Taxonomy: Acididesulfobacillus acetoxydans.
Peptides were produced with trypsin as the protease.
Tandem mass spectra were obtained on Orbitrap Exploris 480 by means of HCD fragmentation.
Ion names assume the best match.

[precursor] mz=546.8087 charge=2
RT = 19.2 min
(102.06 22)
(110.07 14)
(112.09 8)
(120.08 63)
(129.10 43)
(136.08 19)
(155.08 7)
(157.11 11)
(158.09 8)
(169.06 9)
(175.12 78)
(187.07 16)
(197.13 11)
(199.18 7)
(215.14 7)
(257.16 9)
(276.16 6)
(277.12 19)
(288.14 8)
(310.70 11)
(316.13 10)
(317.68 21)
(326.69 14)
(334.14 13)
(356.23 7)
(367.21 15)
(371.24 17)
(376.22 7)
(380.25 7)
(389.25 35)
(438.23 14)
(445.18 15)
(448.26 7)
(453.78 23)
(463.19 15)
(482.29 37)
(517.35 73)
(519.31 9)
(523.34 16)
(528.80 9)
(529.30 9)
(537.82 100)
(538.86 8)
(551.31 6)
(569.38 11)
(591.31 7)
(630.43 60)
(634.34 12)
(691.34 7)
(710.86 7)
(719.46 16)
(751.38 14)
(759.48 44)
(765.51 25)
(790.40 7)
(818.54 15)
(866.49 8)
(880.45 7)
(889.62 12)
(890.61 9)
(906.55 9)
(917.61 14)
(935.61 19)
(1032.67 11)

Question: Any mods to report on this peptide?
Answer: No.

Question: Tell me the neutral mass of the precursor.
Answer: The m/z less the proton mass (1.00728), all multiplied by 2, is 1091.603 Da.

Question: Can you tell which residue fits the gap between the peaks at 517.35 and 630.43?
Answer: Measured gap 113.08 versus residue mass 113.08: a match to leucine or isoleucine (L/I).

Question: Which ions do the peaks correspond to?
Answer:
  175.12 y1 +R
  389.25 y3 +TL
  517.35 y4 +K
  630.43 y5 +I
  759.48 y6 +E
  380.25 y6^2
  906.55 y7 +F
  453.78 y7^2
  482.29 y8^2 +G
  187.07 b2 +EG
  334.14 b3 +F
  463.19 b4 +E
  157.11 y1-H2O
  158.09 y1-NH3
  371.24 y3-H2O
  169.06 b2-H2O
  316.13 b3-H2O
  445.18 b4-H2O
  102.06 a1
  197.13 internal-TL-H2O
  215.14 internal-TL
  277.12 internal-FE
  112.09 R-NH3 immonium
  120.08 F immonium

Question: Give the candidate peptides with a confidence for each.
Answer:
1. EGFEIKTLR	high
Apparently also in the isolation window: RGIPVPVVVR, charge 2, m/z 546.36; its peaks: b5 523.34, y5 569.38, b7 719.46, y7 765.51, y9 935.61